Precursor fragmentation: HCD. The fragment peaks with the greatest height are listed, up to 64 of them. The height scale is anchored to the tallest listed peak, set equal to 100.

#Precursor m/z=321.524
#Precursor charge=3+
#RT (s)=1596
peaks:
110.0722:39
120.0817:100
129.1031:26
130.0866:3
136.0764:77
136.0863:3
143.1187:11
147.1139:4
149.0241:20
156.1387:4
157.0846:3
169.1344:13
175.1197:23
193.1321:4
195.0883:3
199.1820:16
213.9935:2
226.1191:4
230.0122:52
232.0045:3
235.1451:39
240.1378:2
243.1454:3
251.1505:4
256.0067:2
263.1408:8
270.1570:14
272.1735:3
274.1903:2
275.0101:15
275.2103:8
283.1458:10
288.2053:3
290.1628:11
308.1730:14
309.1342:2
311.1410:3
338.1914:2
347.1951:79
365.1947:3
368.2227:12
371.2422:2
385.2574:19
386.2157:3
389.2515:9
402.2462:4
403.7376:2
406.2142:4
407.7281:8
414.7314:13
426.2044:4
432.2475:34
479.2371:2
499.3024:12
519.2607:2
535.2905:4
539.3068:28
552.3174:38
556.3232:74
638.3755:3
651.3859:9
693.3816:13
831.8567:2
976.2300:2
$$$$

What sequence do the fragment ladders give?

A neutral mass of 961.550 Da follows from the precursor at m/z 321.524 with charge 3+.

Beginning at water plus a proton (19.018), read the y ions from the C-terminus:
y1 175.1197: +156.1019 = R
y2 288.2053: +113.0856 = L/I
y3 385.2574: +97.0521 = P
y4 499.3024: +114.0450 = N
y5 556.3232: +57.0208 = G
y6 693.3816: +137.0584 = H
End of the y ladder to MH+: 269.18 = a gap that could be L/I + R

The steps fix <269.18>HGNPLR, where a mass stands for residues that they leave open. Read L as L or I.

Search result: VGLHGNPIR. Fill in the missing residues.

269.18 Da is VGL, whose residues add up to 269.174.
Calculated mass 961.546 Da; observed 961.550 Da.

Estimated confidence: 99%
Ion assignments:
y6++	347.1951
y5	556.3232
imm. H	110.0722
y8++	432.2475
a2	129.1031
y1	175.1197
y3	385.2574
internal-GLH	308.1730
y6	693.3816
y4	499.3024
y3++	193.1321
y2	288.2053
internal-GLHG	365.1947
b8-NH3++	386.2157
internal-HGN	309.1342
y7++	403.7376